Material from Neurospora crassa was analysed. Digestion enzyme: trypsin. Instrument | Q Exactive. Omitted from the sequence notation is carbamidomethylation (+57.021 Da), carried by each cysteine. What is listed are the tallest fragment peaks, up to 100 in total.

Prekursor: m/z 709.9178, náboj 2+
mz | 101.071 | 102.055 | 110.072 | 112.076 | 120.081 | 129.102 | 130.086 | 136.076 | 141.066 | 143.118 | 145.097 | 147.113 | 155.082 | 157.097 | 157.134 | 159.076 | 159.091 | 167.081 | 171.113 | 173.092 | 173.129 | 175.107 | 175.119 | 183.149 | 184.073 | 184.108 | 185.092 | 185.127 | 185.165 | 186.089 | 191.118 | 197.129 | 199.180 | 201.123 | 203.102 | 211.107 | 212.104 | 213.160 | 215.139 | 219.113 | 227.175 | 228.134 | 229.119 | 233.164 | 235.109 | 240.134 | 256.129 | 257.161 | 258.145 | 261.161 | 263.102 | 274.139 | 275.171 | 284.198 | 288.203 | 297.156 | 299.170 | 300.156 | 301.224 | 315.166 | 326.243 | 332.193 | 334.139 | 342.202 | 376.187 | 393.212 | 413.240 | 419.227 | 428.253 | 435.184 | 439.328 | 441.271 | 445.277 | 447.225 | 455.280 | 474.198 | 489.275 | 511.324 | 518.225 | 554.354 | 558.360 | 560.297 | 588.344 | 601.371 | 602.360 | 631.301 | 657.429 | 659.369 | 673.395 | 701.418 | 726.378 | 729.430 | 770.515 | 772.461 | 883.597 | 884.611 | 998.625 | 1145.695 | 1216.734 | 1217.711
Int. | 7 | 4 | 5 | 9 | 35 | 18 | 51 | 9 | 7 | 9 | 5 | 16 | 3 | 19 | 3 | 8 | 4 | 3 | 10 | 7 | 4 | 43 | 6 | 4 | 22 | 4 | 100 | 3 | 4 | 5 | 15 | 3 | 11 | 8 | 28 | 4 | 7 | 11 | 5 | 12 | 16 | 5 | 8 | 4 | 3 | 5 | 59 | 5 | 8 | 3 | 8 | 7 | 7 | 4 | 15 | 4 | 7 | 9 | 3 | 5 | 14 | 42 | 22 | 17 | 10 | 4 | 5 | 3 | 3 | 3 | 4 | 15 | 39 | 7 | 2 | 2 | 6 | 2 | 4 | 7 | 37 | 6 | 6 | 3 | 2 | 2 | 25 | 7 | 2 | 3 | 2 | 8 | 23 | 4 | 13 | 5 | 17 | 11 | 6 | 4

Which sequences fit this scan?
1. TTAFDLLVLLGQK 99%

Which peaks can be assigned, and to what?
[(101.071, "imm(Q)"), (120.081, "imm(F)"), (129.102, "y1-H2O"), (130.086, "y1-NH3"), (143.118, "LG-CO internal"), (145.097, "TA-CO internal"), (147.113, "y1"), (155.082, "TA-H2O internal"), (171.113, "LG internal"), (173.092, "TA internal"), (175.107, "a2"), (185.092, "b2-H2O"), (185.165, "LV-CO internal"), (186.089, "GQ internal"), (191.118, "AF-CO internal"), (199.180, "LL-CO internal"), (201.123, "DL-CO internal"), (203.102, "b2"), (213.160, "LV internal"), (219.113, "AF internal"), (227.175, "LL internal"), (229.119, "DL internal"), (235.109, "FD-CO internal"), (256.129, "b3-H2O"), (257.161, "y2-H2O"), (258.145, "y2-NH3"), (263.102, "FD internal"), (274.139, "b3"), (275.171, "y2"), (284.198, "LLG internal"), (299.170, "LGQ internal"), (315.166, "y3-NH3"), (326.243, "LLV internal"), (332.193, "y3"), (334.139, "AFD internal"), (342.202, "DLL internal"), (376.187, "FDL internal"), (428.253, "y4-NH3"), (435.184, "TAFD internal"), (439.328, "LLVL internal"), (441.271, "DLLV internal"), (445.277, "y4"), (447.225, "AFDL internal"), (518.225, "b5-H2O"), (558.360, "y5"), (657.429, "y6"), (770.515, "y7"), (883.597, "y8"), (998.625, "y9"), (1145.695, "y10"), (1216.734, "y11")]

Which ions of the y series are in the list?
y1, y2, y3, y4, y5, y6, y7, y8, y9, y10 and y11.

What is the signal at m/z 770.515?
The peak at m/z 770.515 is the ion y7, which here means the last 7 residues (LVLLGQK), charge 1+.

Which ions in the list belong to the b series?
b2 and b3.